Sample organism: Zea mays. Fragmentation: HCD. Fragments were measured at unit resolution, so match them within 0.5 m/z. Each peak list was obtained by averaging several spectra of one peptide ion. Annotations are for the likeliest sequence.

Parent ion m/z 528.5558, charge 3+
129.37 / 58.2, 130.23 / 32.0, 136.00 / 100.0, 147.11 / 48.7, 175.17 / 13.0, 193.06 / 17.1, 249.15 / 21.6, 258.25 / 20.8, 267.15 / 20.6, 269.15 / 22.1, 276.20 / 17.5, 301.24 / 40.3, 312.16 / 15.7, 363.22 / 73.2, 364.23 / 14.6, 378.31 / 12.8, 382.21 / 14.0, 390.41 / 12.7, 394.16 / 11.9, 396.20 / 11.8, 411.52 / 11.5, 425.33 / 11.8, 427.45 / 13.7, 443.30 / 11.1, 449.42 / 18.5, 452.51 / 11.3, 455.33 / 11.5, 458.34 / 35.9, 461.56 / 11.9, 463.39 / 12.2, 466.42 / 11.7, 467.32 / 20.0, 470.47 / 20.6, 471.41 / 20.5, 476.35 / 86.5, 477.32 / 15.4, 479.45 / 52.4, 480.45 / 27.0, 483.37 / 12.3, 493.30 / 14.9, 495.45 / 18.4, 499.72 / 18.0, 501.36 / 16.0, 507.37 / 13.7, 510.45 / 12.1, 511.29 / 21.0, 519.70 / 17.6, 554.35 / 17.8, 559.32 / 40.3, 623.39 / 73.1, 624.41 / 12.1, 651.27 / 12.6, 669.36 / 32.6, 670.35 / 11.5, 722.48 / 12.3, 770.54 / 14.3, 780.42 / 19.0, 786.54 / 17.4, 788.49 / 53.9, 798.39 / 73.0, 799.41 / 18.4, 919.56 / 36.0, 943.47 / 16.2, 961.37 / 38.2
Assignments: Imm-Y (136.00) | y4 (476.35) | y3 (363.22) | y5 (623.39) | b7 (798.39) | y1 (147.11) | b8 (961.37) | y7++ (458.34) | b6 (669.36) | y2-H2O (258.25) | b7 isotope (799.41) | b5 (554.35) | y2 (276.20) | y6 (786.54) | y4 isotope (477.32) | y3 isotope (364.23) | b6-H2O (651.27) | y5 isotope (624.41) | b4 (425.33) | b6 isotope (670.35)
Ranking:
1) GTEHEDEYM(ox)ISEK | almost certain
Modifications: oxidation on M9
Calculated monoisotopic mass: 1582.6457 Da
Share of listed intensity explained: 45%
Bonds covered: 9 of 12